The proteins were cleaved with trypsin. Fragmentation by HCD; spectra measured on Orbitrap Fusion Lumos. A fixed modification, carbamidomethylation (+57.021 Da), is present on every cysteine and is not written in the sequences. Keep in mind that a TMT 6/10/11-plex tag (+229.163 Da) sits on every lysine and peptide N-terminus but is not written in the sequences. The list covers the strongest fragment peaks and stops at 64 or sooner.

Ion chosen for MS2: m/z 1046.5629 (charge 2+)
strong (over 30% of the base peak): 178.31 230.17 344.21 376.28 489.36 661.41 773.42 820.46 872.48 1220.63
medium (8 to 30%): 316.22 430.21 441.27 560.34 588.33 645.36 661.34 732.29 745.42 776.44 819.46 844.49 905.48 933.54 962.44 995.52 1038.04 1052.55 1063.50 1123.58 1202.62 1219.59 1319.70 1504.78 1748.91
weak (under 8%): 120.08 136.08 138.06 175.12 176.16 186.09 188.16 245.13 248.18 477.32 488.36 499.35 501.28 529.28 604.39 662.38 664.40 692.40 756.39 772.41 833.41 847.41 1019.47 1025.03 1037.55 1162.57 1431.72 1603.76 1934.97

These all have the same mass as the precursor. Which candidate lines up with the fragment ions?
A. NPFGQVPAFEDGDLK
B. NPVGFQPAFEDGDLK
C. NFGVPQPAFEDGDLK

A (NPFGQVPAFEDGDLK). Series b and y, matched ions: 20 for A, 15 for B and 14 for C.

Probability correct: 0.99
Assignments:
- 120.08: Imm-F
- 186.09: int GQ
- 230.17: cleaved tag
- 245.13: int PF
- 316.22: a1
- 344.21: b1
- 376.28: y1
- 430.21: int PFGQ
- 441.27: b2
- 489.36: y2
- 529.28: int PFGQV
- 560.34: a3
- 588.33: b3
- 604.39: y3
- 645.36: b4
- 661.41: y4
- 745.42: a5
- 756.39: b5-17
- 773.42: b5
- 776.44: y5
- 844.49: a6
- 872.48: b6
- 905.48: y6
- 1037.55: precursor-18^2+
- 1038.04: precursor-17^2+
- 1052.55: y7
- 1123.58: y8
- 1202.62: y9-18
- 1220.63: y9
- 1319.70: y10
- 1431.72: b11
- 1504.78: y12
- 1603.76: b13
- 1748.91: y14